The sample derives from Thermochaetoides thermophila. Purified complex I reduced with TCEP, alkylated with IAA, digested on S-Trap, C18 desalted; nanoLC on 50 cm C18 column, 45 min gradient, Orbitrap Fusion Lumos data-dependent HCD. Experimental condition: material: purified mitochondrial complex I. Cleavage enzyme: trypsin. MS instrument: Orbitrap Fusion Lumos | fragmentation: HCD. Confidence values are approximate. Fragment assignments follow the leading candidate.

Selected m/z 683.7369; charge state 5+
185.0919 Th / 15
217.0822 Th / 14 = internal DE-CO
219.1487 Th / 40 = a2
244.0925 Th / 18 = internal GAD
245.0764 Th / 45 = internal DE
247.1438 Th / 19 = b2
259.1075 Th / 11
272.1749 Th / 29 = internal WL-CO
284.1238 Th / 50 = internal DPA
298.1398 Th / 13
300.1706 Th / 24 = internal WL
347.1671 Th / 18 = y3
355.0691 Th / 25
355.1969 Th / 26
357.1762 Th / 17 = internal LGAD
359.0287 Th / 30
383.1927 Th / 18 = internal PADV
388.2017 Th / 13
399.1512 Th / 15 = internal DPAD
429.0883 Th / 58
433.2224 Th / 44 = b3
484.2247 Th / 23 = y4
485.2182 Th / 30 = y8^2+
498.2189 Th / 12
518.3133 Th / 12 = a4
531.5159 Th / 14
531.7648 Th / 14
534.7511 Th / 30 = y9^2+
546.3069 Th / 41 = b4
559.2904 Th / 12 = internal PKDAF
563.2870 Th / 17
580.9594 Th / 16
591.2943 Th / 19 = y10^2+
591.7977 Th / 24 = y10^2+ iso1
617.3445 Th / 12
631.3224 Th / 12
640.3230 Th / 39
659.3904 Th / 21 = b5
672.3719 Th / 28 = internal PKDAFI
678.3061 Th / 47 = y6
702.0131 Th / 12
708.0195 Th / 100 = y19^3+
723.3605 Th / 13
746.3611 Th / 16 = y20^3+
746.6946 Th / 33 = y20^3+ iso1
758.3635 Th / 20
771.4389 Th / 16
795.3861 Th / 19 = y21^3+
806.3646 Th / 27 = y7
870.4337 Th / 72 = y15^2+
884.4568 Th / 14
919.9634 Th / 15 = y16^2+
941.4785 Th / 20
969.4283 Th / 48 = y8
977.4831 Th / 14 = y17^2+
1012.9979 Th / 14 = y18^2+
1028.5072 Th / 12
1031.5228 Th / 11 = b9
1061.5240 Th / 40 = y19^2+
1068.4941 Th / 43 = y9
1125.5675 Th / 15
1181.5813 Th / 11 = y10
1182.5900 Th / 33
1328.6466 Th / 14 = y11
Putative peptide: FVWLLGADEFDPADVPKDAFIVYQGHHGDR
Match probability: 0.99
PTMs: none
Matched intensity: 70%
Backbone bonds with an ion: 19 of 29
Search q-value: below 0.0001
Order not shown by the fragments: F1-V2, G6-E9, P16-A19, G25-H26, G28-R30